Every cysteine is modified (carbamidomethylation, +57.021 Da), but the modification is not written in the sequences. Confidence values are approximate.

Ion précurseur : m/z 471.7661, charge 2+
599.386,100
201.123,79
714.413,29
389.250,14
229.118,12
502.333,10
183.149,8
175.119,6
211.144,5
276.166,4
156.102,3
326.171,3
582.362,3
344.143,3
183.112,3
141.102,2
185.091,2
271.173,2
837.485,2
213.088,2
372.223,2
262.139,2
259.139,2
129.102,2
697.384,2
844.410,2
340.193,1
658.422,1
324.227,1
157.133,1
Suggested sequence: DIDPIITR (prob. 0.99)
Formula: C41H71N11O14 | Calculated monoisotopic mass: 941.5182 Da | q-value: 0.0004 | Precursor neutral mass: 941.518 Da
Assignments:
y1: 175.119
int PI-CO: 183.149
int DP-CO: 185.091
a2: 201.123
int PI: 211.144
int DP: 213.088
b2: 229.118
y2-NH3: 259.139
y2: 276.166
int PII: 324.227
int IDP: 326.171
b3: 344.143
y3-NH3: 372.223
y3: 389.250
y4: 502.333
y5-NH3: 582.362
y5: 599.386
y6-NH3: 697.384
y6: 714.413

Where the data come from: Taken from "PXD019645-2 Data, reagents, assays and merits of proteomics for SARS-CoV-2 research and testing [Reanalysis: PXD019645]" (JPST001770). Proteins were subjected to digestion with trypsin. Instrument = Orbitrap Fusion Lumos.